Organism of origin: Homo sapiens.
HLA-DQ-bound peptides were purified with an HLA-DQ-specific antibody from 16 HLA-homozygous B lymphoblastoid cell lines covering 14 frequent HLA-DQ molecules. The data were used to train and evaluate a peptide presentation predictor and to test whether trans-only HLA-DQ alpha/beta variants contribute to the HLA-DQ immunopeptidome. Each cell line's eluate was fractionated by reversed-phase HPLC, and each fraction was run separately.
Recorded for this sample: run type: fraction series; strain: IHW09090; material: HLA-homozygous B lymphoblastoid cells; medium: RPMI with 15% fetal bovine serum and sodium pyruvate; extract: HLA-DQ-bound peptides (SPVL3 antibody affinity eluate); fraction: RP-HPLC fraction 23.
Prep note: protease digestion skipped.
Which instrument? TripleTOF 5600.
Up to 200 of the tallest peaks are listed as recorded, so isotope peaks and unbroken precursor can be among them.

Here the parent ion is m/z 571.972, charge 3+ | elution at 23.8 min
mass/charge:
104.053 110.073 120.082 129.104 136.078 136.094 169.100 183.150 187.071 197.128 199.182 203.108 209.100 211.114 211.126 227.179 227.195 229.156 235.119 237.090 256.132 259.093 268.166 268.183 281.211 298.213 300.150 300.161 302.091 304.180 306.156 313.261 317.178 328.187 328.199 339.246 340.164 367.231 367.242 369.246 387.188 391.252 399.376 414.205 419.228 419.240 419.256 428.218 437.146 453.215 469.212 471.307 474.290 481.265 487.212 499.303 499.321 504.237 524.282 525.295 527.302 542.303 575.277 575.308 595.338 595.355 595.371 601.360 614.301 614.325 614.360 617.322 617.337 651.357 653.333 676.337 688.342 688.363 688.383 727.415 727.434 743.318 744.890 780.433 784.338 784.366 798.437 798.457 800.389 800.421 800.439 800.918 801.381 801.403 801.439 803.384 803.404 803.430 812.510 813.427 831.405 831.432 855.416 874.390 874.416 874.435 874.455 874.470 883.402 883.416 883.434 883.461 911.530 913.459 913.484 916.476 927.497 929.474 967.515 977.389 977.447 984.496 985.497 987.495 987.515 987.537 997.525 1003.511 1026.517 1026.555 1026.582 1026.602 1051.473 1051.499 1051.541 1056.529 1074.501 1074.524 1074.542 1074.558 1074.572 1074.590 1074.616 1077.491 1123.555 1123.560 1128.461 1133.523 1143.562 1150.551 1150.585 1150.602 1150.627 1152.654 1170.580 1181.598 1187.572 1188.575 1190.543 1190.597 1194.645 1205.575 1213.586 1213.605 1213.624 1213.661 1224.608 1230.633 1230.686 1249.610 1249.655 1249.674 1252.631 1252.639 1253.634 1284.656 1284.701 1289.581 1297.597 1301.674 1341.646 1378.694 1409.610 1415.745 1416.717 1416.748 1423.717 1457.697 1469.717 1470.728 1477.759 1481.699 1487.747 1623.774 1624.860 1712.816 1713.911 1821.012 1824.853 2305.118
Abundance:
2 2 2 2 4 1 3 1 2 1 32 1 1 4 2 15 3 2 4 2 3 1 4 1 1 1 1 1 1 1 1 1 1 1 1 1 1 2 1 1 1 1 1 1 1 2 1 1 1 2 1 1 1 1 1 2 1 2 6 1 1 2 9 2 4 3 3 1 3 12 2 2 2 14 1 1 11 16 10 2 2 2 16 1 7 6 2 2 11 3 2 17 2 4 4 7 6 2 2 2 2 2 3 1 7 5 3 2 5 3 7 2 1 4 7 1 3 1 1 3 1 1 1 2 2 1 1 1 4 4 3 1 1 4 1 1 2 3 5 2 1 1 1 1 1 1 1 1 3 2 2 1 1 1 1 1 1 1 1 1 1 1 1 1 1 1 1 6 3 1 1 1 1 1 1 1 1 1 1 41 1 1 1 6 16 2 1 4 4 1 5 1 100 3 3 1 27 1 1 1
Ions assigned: 187.071 -> int(AD) | 199.182 -> a2 | 227.179 -> b2 | 259.093 -> int(EE) | 298.213 -> b3 | 387.188 -> int(SLAD) | 487.212 -> y4-NH3 | 504.237 -> y4 | 575.277 -> y5 | 651.357 -> y12^2 | 688.363 -> y6 | 727.415 -> b7 | 800.918 -> y15^2 | 803.384 -> y7 | 874.435 -> y8 | 911.530 -> b9 | 987.515 -> y9 | 1026.555 -> b10 | 1056.529 -> y10-H2O | 1074.542 -> y10 | 1213.624 -> y11-NH3 | 1230.633 -> y11 | 1284.656 -> y12-NH3 | 1301.674 -> y12 | 1416.717 -> y13 | 1469.717 -> y14-H2O | 1470.728 -> y14-H2O+i | 1487.747 -> y14 | 1624.860 -> b15 | 1713.911 -> parent
Rank 1: LLADARSLADIAREEA [confident]
Modified residues: none
Chemical formula: C72H124N22O26
Calculated mass: 1712.9057 Da
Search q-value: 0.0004
From protein: Proteasome subunit alpha type-3 (PSMA3, P25788)
Location: 81-96
Observed mass: 1712.894 Da
Stretches of unproven order: R13-E15